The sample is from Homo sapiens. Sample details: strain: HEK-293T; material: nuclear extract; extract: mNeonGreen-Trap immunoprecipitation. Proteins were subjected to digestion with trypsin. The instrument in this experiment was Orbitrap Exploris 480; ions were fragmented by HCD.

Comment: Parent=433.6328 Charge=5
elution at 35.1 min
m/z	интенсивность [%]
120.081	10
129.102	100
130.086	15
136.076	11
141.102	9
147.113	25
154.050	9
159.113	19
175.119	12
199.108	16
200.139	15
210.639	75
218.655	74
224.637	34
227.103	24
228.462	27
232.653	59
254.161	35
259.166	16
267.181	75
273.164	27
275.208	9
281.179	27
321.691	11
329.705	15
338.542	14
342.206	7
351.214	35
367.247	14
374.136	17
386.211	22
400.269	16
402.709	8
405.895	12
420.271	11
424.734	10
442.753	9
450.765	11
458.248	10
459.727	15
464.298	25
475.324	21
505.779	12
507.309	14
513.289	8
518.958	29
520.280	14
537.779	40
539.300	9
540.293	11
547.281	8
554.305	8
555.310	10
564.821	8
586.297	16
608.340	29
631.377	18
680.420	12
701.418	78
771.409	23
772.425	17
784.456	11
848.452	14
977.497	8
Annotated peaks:
- 147.113: y1
- 400.269: y3
- 772.425: y6
- 450.765: y7^2+
- 507.309: y8^2+
- 338.542: y8^3+
- 564.821: y9^2+
- 608.340: y10^2+
- 405.895: y10^3+
- 129.102: y1-H2O
- 130.086: y1-NH3
- 200.139: a2
Rank 1: NLLHDNELSDLKEDKPRK
Confidence: 0.90
Chemical formula: C92H154N28O32
Calculated mass: 2163.1284 Da
Share of listed intensity explained: 20%
Backbone bonds with an ion: 7 of 17
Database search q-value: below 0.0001
Source protein: BRCA1-associated RING domain protein 1 (BARD1, Q99728)
Precursor neutral mass: 2163.128 Da
Stretches of unproven order: N1-L8, E13-K15, P16-R17
Further peaks fit a co-eluting peptide: LPRPPPPEM[Oxidation]PESLKK, 4+, precursor 433.74. Ions: y2 275.208, b3 367.247, b4 464.298, y4 475.324, y6 701.418, y7 848.452, y8 977.497